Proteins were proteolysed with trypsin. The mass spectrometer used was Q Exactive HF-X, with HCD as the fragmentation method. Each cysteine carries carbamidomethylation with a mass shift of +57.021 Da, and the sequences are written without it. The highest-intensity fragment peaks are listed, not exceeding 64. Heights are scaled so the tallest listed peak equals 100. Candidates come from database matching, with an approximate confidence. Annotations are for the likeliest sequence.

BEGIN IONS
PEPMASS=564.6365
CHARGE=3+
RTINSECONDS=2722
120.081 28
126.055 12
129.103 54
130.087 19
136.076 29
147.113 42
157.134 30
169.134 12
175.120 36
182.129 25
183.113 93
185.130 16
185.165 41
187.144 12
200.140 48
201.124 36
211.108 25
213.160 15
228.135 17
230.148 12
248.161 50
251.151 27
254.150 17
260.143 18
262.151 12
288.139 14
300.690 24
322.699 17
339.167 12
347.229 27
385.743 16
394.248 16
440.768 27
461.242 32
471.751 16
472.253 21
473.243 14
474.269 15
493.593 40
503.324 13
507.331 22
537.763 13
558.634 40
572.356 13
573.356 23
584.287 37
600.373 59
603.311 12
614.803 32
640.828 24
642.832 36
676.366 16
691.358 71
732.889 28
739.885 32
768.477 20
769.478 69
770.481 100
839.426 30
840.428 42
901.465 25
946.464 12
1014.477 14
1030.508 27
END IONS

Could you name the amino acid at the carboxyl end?
K = lysine.

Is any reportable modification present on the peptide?
No modifications to list.

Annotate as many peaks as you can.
{"y_1 +K": 147.113, "y_2 +T": 248.161, "y_3 +V": 347.229, "y_5 +GV": 503.324, "y_6 +P": 600.373, "y_6^2+": 300.690, "y_9 +GDE": 901.465, "y_10 +E": 1030.508, "y_11^2+ +H": 584.287, "y_12^2+ +L": 640.828, "y_14^2+ +AI": 732.889, "b_2 +QV": 228.135, "y_1-18": 129.103, "y_1-17": 130.087, "y_2-18": 230.148, "b_2-17": 211.108, "b_4-18": 394.248, "b_5-18": 507.331, "b_6-18^2+": 322.699, "b_9-17": 946.464, "b_9-18^2+": 473.243, "b_10-18^2+": 537.763, "b_12-18^2+": 614.803, "a_2": 200.140, "precursor-18^3+": 558.634, "internal PGV": 254.150}

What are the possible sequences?
  QVAILHEGDEPGVVTK (0.99)

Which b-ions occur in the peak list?
b2.

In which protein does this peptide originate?
Acetyl-coenzyme A synthetase (Esi_0014_0168, D8LF03), residues 127 to 142.